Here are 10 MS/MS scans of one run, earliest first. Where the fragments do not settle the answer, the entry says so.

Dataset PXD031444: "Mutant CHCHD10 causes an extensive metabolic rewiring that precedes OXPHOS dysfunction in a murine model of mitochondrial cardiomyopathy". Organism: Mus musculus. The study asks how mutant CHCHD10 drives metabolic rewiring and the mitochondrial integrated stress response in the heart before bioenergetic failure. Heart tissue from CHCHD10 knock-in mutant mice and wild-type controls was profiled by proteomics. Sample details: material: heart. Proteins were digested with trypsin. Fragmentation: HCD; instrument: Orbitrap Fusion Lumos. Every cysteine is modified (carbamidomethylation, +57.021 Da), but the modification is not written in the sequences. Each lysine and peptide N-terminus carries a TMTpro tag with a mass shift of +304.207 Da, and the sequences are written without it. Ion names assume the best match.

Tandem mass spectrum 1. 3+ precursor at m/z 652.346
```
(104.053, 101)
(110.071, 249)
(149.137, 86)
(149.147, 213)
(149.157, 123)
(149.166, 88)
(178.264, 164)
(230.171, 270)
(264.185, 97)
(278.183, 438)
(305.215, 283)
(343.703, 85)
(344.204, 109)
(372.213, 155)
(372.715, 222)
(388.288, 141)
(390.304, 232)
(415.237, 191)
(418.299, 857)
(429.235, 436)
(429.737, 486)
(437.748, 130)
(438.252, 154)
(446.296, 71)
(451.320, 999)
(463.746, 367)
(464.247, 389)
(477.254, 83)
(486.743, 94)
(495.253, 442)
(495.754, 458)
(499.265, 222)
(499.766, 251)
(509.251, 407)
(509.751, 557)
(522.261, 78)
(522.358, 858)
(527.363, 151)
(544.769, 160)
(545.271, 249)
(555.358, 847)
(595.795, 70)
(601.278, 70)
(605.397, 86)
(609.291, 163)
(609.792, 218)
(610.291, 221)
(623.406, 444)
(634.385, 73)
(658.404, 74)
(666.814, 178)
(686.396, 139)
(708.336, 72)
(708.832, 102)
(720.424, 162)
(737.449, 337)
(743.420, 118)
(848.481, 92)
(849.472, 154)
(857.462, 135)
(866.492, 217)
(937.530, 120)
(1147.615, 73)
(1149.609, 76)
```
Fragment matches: no assignments
Best candidate: unassigned
Measured neutral mass: 1954.016 Da
Some peaks fit a peptide that may have been co-isolated: IHMGNCAENTAK [z=3] - y1 451.320, y2 522.358, b2 555.358, y3 623.406, b3 686.396, y4 737.449, b4 743.420, b5 857.462, y5 866.492, y6 937.530

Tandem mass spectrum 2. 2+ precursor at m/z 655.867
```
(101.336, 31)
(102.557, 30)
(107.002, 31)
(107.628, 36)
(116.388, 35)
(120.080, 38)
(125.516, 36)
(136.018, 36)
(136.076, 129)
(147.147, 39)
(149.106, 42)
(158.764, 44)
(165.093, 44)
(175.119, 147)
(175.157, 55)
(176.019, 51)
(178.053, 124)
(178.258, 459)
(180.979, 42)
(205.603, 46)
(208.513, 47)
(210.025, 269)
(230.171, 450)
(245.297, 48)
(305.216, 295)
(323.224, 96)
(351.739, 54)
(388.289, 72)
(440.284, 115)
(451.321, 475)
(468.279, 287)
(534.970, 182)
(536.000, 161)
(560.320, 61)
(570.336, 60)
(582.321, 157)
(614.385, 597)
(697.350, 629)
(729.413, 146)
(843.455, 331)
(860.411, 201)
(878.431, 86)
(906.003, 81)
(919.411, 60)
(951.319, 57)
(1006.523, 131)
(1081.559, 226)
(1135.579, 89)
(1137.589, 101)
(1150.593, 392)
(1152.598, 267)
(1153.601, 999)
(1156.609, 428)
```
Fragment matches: no assignments
Best candidate: no reliable match
Measured neutral mass: 1309.719 Da

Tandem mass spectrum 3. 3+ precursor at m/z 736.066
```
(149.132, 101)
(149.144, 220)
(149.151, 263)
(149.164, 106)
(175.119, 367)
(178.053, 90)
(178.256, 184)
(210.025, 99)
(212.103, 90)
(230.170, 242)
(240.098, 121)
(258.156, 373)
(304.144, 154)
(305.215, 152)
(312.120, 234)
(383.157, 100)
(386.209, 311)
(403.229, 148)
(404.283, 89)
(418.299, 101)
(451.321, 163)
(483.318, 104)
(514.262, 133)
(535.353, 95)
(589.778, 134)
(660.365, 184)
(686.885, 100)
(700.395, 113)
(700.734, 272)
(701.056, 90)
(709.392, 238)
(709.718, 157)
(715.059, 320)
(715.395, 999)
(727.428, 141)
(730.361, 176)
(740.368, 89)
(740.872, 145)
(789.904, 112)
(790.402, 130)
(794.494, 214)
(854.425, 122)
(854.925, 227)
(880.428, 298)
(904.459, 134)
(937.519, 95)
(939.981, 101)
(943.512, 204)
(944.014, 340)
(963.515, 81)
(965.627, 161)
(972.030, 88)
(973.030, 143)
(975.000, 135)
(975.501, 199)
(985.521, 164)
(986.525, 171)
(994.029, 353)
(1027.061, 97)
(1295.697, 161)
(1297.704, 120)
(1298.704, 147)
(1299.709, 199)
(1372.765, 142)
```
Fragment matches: no assignments
Best candidate: unknown
Measured neutral mass: 2205.176 Da

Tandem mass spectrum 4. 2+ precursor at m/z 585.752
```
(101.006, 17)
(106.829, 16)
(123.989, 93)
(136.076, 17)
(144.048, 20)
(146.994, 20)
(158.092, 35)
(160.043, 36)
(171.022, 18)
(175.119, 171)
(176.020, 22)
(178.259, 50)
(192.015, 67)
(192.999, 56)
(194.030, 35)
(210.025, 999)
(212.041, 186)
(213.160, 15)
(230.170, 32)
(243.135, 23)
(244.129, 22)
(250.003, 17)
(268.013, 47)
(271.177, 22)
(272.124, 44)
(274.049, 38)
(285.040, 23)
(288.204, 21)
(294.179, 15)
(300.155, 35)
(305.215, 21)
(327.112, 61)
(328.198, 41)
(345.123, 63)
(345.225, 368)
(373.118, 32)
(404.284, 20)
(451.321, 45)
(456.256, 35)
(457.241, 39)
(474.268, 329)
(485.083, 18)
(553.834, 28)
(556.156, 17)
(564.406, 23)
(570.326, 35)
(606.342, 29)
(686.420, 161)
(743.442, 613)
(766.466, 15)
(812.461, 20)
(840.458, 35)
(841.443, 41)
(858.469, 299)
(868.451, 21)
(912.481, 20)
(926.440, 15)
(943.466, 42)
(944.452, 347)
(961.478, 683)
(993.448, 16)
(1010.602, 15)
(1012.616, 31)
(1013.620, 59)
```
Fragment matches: no assignments
Best candidate: unknown
Measured neutral mass: 1169.489 Da

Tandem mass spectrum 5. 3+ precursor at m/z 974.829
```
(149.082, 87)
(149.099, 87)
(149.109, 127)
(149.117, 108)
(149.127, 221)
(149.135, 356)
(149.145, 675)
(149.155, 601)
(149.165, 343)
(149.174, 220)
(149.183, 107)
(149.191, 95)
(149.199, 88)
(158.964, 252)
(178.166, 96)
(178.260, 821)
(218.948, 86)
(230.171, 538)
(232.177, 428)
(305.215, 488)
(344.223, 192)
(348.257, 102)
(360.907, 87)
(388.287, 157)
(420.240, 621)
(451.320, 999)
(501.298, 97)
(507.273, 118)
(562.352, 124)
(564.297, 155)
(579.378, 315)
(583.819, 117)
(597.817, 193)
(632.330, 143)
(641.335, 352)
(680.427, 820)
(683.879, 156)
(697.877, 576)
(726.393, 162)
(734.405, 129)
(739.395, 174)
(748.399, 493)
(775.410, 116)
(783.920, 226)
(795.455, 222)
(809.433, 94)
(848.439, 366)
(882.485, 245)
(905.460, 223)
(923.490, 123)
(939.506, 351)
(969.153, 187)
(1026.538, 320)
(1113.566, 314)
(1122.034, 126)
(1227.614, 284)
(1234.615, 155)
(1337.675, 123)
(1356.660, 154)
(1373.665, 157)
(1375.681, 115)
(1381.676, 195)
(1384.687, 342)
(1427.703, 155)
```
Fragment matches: no assignments
Best candidate: none found
Measured neutral mass: 2921.465 Da

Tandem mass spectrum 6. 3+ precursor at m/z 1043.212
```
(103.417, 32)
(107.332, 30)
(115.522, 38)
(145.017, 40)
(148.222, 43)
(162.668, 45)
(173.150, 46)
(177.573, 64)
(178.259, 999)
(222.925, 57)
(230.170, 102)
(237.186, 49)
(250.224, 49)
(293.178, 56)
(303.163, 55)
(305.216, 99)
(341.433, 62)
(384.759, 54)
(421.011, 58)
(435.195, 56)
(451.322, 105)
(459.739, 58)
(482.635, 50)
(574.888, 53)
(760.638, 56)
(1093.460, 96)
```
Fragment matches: no assignments
Best candidate: unknown
Measured neutral mass: 3126.614 Da

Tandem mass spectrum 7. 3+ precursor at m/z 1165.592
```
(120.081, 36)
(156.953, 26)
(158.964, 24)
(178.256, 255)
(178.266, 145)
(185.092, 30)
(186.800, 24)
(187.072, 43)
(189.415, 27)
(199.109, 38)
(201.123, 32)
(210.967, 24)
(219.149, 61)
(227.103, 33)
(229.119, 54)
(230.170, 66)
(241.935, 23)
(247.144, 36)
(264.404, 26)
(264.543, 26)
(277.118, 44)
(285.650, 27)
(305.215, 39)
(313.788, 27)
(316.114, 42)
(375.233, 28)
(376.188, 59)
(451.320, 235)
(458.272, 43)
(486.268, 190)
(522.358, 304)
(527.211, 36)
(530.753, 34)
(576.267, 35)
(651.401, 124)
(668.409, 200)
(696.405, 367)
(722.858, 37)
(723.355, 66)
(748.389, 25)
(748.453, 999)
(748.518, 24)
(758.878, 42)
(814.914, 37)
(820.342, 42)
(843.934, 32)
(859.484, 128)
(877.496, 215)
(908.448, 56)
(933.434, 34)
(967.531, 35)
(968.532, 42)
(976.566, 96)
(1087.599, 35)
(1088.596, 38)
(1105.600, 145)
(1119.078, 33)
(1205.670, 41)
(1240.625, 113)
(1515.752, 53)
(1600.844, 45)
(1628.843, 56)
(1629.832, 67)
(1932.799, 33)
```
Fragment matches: no assignments
Best candidate: unidentified
Measured neutral mass: 3493.754 Da

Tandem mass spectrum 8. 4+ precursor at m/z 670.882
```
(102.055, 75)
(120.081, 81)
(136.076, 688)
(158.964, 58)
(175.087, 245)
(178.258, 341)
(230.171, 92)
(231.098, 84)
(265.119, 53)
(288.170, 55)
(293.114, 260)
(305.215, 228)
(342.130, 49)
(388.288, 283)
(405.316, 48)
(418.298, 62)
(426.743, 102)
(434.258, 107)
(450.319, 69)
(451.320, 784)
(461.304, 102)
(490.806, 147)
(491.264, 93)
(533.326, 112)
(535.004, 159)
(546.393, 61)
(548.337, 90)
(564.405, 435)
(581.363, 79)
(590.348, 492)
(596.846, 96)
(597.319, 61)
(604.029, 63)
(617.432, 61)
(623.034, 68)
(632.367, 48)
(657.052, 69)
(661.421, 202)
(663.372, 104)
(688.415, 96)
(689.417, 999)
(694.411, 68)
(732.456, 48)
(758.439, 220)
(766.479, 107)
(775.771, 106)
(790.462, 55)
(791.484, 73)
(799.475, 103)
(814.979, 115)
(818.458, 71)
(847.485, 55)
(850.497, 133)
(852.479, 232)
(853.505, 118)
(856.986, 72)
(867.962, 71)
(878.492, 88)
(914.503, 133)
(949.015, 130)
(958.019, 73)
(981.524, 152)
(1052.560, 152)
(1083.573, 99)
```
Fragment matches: no assignments
Best candidate: unassigned
Measured neutral mass: 2679.499 Da

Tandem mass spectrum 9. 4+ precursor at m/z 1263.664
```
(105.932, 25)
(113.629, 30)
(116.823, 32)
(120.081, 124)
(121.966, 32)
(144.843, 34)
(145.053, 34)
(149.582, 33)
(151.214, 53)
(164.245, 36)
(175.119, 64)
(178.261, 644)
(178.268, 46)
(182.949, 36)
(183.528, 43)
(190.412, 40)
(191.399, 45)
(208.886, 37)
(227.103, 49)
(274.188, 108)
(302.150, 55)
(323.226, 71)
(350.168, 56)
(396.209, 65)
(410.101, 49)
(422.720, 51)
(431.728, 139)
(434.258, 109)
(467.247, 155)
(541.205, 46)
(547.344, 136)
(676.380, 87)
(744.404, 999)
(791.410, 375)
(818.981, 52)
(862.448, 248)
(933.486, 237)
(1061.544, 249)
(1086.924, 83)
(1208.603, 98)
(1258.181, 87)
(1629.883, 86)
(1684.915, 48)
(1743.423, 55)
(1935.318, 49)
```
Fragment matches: no assignments
Best candidate: unknown
Measured neutral mass: 5050.627 Da

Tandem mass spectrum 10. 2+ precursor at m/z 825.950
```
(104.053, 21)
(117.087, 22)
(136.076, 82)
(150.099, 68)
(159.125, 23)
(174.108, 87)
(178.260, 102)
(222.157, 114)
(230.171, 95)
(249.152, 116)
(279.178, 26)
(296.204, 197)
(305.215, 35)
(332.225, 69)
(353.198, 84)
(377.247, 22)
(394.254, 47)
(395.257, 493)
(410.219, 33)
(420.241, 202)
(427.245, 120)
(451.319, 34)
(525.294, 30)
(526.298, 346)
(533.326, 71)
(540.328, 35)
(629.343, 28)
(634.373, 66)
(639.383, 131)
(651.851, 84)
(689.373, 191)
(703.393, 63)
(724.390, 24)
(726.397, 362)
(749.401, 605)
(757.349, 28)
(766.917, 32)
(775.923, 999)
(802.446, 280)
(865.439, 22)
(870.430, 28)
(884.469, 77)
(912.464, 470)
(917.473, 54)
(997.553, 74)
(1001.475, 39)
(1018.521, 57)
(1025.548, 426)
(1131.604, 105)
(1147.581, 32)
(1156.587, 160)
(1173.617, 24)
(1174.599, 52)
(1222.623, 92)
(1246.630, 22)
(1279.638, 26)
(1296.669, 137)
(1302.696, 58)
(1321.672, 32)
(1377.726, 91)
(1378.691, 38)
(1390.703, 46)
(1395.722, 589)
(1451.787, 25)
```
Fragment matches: no assignments
Best candidate: unidentified
Measured neutral mass: 1649.885 Da